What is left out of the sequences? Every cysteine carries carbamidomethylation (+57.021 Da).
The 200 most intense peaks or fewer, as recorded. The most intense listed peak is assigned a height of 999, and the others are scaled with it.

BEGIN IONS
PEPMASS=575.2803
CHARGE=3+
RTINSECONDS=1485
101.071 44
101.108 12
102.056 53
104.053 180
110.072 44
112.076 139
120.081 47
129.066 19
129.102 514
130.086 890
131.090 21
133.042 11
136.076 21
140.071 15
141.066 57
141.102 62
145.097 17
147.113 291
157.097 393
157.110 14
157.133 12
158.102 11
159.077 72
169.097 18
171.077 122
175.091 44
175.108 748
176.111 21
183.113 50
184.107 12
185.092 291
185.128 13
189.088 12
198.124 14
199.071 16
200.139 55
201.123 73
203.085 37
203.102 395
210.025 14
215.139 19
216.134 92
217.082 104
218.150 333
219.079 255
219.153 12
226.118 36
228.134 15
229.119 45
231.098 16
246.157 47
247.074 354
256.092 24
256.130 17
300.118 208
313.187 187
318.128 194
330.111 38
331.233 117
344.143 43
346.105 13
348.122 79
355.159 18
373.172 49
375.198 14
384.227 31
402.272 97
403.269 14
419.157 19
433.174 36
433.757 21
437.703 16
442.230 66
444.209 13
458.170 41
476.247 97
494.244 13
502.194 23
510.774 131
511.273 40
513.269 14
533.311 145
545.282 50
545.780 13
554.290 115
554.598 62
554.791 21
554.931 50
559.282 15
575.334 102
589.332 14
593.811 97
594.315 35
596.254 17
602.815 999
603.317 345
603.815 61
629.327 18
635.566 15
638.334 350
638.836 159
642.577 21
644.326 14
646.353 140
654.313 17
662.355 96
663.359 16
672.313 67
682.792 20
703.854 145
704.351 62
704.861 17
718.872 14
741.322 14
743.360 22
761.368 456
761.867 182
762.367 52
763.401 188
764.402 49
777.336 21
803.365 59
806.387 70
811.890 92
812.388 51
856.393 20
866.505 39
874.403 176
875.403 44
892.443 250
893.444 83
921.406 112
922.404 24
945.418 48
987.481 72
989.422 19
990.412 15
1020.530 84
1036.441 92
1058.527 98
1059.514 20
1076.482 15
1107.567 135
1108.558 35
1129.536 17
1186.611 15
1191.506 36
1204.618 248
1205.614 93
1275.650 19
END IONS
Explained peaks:
ion	m/z
y1 +K	147.113
y2 +A	218.150
y3 +L	331.233
y4 +A	402.272
y5 +M	533.311
y6 +E	662.355
y7 +T	763.401
y8 +E	892.443
y9 +K	1020.530
y9++	510.774
y10 +S	1107.567
y10++	554.290
y11 +P	1204.618
y11++	602.815
y12 +A	1275.650
y12++	638.334
y13++ +M	703.854
y14++ +D	761.368
y15++ +T	811.890
b2 +TT	203.102
b3 +D	318.128
y1-H2O	129.102
y1-NH3	130.086
y2-H2O	200.139
y2-NH3	201.123
y10-H2O++	545.282
y11-H2O	1186.611
y11-H2O++	593.811
y12-H2O++	629.327
b2-H2O	185.092
b3-H2O	300.118
b5-H2O	502.194
a2	175.108
internal-AP-CO	141.102
internal-AL-CO	157.133
internal-AP	169.097
internal-MA-CO	175.091
internal-AL	185.128
internal-TD-CO	189.088
internal-SK-H2O	198.124
internal-TD-H2O	199.071
internal-MA	203.085
internal-SK	216.134
internal-TD	217.082
internal-DM-CO	219.079
internal-ET	231.098
internal-DM	247.074
internal-APS	256.130
internal-PSK	313.187
internal-TDM-H2O	330.111
internal-TDM	348.122
internal-APSK	384.227
internal-TDMA	419.157
internal-TEMA	433.174
internal-PSKE	442.230
imm K	101.108
imm E	102.056
imm M	104.053
y1-NH3 13C	131.090
a2 13C	176.111
y2 13C	219.153
y9++ 13C	511.273
y10-H2O++ 13C	545.780
y10++ 13C	554.791
y11-H2O++ 13C	594.315
y11++ 13C	603.317
y11++ 13C2	603.815
y12++ 13C	638.836
y6 13C	663.359
y13++ 13C	704.351
y14++ 13C	761.867
y14++ 13C2	762.367
y7 13C	764.402
y15++ 13C	812.388
y8 13C	893.444
y11 13C	1205.614
Potential peptides:
1) TTDMAPSKETEMALAK	confident, 99%
Modifications: none; Molecular formula: C71H122N18O27S2; Mass error: +1.3 ppm; Bond coverage: 15 of 15; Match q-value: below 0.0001; Protein: Microtubule-associated protein 4 (MAP4, P27816); Protein's organism: Homo sapiens; Neutral mass: 1722.819 Da; Order not fixed by the main ion series: none

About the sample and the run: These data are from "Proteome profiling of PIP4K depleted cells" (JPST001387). The biological source of the sample is Homo sapiens. Sample conditions: strain: U2OS; material: cells. Cleaved with trypsin. The instrument in this experiment was Q Exactive.